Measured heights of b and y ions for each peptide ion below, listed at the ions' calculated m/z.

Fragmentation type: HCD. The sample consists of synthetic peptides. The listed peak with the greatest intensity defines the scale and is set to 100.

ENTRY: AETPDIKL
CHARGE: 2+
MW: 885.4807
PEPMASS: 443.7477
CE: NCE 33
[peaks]
132.102;9 "y1" / 201.087;100 "b2" / 260.197;59 "y2" / 293.184;44 "y5^2+" / 302.135;13 "b3" / 343.708;8 "y6^2+" / 373.281;34 "y3" / 488.308;15 "y4" /
585.361;48 "y5" / 686.408;27 "y6" / 755.393;1 "b7" / 815.451;2 "y7"
$$$$

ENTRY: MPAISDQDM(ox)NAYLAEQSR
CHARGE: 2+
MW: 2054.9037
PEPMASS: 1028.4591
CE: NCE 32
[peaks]
175.119;26 "y1" / 229.101;21 "b2" / 262.151;9 "y2" / 300.138;100 "b3" / 390.210;20 "y3" / 413.222;22 "b4" / 500.254;5 "b5" / 519.252;19 "y4" /
590.289;38 "y5" / 615.281;10 "b6" / 703.373;37 "y6" / 858.366;5 "b8" / 866.437;36 "y7" / 937.474;23 "y8" / 962.939;11 "y17^2+" / 1051.517;19 "y9" /
1198.552;11 "y10" / 1313.579;15 "y11" / 1441.638;9 "y12" / 1556.665;13 "y13" / 1643.697;29 "y14" / 1756.781;6 "y15" / 1827.818;5 "y16"
$$$$

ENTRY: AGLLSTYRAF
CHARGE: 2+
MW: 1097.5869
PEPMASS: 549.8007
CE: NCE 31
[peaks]
129.066;2 "b2" / 166.086;3 "y1" / 237.123;2 "y2" / 242.150;53 "b3" / 355.234;5 "b4" / 393.224;4 "y3" / 429.229;1 "y7^2+" / 442.266;2 "b5" /
556.288;13 "y4" / 657.336;26 "y5" / 744.367;100 "y6" / 857.452;39 "y7" / 862.478;3 "b8" / 970.536;2 "y8" / 1027.557;2 "y9"
$$$$